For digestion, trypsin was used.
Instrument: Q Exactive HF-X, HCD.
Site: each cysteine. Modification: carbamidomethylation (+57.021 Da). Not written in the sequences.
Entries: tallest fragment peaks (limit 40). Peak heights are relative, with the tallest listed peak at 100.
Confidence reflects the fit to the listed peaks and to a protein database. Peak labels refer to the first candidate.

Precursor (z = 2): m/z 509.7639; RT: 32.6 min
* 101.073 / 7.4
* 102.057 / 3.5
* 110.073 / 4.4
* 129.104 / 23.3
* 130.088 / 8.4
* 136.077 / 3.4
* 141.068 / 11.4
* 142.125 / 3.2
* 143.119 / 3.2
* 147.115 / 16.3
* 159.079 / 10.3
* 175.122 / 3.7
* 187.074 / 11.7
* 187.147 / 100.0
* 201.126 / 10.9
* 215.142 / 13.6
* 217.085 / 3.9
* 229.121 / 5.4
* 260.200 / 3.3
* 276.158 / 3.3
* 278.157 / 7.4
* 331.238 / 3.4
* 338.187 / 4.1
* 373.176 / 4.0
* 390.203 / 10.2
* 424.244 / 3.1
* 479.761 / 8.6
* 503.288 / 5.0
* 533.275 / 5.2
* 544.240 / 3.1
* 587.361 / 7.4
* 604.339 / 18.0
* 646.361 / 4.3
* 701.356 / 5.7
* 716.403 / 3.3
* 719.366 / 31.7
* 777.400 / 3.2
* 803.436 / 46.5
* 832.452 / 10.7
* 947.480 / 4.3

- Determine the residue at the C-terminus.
  Lysine, K.

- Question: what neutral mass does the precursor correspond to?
  Neutral mass: 1017.513 Da; formula: (m/z − 1.00728) × 2.

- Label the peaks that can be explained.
  147.115 = y(1) +K | 276.158 = y(2) +E | 390.203 = y(3) +N | 503.288 = y(4) +L | 604.339 = y(5) +T | 719.366 = y(6) +D | 832.452 = y(7) +I | 947.480 = y(8) +D | 187.074 = b(2) +AD | 129.104 = y(1)-H2O | 130.088 = y(1)-NH3 | 373.176 = y(3)-NH3 | 701.356 = y(6)-H2O | 159.079 = a(2) | 102.057 = immonium E

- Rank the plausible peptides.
  ADIDTLNEK
Estimated confidence: 99%
Another precursor seems to contribute: TISEANAALK (2+), giving 215.142 = b(2) | 260.200 = y(2) | 331.238 = y(3) | 587.361 = y(6) | 716.403 = y(7) | 803.436 = y(8)